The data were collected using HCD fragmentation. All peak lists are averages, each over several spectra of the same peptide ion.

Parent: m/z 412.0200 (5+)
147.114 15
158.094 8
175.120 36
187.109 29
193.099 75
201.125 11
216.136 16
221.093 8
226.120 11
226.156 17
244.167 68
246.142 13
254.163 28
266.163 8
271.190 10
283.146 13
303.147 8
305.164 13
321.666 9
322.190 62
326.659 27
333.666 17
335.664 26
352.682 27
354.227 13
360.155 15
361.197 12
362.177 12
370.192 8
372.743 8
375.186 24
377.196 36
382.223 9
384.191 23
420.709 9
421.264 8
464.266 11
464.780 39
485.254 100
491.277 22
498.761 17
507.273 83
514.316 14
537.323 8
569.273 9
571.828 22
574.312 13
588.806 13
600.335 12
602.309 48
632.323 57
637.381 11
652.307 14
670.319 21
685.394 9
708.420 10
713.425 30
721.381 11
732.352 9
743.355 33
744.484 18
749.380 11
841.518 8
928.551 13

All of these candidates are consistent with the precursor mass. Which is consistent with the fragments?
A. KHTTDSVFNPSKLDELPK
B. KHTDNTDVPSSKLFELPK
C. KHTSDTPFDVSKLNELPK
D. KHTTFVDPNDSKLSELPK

Best fit: C
b and y ions that find a matching peak: 5 for A, 3 for B, 15 for C and 4 for D.

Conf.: confident, 99%
Labelled peaks:
- y2, 244.167
- y8 2+, 464.780
- y6, 713.425
- b6-H2O 2+, 326.659
- b6 2+, 335.664
- b7-H2O 2+, 375.186
- b7 2+, 384.191
- y10 2+, 571.828
- b6, 670.319
- y2-H2O, 226.156
- y1, 147.114
- internal PFD, 360.155
- y9 2+, 514.316
- b6-H2O, 652.307
- y8, 928.551
- y5, 600.335
- internal FDV, 362.177
- b5, 569.273
- b2, 266.163
- y7, 841.518
- y7 2+, 421.264